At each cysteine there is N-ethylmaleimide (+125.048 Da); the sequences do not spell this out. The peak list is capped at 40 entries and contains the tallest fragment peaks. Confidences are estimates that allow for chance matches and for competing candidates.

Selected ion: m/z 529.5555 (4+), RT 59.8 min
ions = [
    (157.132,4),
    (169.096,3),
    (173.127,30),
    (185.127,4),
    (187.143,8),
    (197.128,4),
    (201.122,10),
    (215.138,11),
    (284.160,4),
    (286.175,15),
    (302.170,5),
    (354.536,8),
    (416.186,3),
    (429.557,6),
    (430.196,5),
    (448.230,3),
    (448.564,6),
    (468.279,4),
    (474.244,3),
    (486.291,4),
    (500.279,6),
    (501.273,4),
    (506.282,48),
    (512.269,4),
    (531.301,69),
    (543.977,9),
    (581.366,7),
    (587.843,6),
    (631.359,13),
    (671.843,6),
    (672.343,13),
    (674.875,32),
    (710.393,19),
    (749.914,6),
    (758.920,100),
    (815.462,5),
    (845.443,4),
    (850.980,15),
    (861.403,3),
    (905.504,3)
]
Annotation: 531.301: y_9++; 354.536: y_9+++; 587.843: y_10++; 631.359: y_11++; 674.875: y_12++; 710.393: y_13++; 758.920: y_14++; 506.282: y_14+++; 815.462: y_15++; 543.977: y_15+++; 850.980: y_16++; 201.122: b_2; 302.170: b_3; 486.291: b_5; 749.914: y_14-H2O++; 284.160: b_3-H2O; 468.279: b_5-H2O; 581.366: b_6-H2O; 173.127: a_2; 157.132: int(LA-CO); 169.096: int(PA); 185.127: int(LA); 187.143: int(LT-CO); 197.128: int(PV); 215.138: int(LT); 286.175: int(TLA)
Proposed peptides: {"SLTLALPASSLPTAHRPVQR": 0.99}
PTMs: none
Molecular formula: C93H159N29O27
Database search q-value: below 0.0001
Measured neutral mass: 2114.193 Da
Peptide ends: one end was not made by the enzyme
Order not shown by the fragments: S1-L2, P12-R20

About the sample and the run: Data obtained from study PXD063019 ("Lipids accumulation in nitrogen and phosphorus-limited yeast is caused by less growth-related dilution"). Species listed for the study: Yarrowia lipolytica and Rhodotorula toruloides. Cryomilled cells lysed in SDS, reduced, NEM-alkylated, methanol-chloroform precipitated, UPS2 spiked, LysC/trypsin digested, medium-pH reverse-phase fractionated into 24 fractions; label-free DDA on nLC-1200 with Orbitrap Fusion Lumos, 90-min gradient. Conditions of this sample: strain: IFO0880; material: cells; method: label-free data-dependent acquisition, Orbitrap Fusion Lumos. Proteins were subjected to digestion with trypsin. Precursors were fragmented using HCD.